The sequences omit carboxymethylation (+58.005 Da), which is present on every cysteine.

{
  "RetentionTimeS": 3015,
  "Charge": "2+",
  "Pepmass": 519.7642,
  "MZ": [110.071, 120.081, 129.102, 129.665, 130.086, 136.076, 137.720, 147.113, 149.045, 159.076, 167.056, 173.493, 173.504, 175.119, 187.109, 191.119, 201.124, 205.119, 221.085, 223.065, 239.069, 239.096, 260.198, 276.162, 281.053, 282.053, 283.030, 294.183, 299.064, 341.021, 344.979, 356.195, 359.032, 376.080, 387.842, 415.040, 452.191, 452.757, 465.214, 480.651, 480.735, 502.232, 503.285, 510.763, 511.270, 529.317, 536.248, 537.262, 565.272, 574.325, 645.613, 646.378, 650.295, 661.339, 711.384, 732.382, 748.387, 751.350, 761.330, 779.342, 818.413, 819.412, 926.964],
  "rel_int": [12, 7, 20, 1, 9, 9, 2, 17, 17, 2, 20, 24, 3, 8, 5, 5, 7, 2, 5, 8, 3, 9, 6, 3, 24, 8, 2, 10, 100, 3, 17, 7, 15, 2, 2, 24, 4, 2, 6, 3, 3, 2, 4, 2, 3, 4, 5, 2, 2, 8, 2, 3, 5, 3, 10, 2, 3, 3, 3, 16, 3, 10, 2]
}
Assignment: [+27.9949]-EGIHANEIK
Confidence in the match: 0.85
Modified residues: formylation on the N-terminus | Chemical formula: C44H71N13O16 | Error: -0.3 ppm | From protein: Serine/threonine-protein kinase MRCK alpha (CDC42BPA, Q5VT25) | Position in protein: 708-716 | Precursor neutral mass: 1037.514 Da
Explained peaks:
imm(H): 110.071
y1-H2O+: 129.102
y1-NH3+: 130.086
y1+: 147.113
y2+: 260.198
y6++: 356.195
internal HANE: 452.191
b4+: 465.214
y4+: 503.285
p-H2O++: 510.763
b5+: 536.248
y5+: 574.325
b6+: 650.295
y6+: 711.384
b7-H2O+: 761.330
b7+: 779.342

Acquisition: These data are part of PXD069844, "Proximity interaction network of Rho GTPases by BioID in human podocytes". The biological material was derived from Homo sapiens. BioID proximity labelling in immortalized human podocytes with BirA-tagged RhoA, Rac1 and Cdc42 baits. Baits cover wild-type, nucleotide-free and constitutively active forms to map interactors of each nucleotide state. Proteolysis: trypsin. MS instrument: Orbitrap Fusion.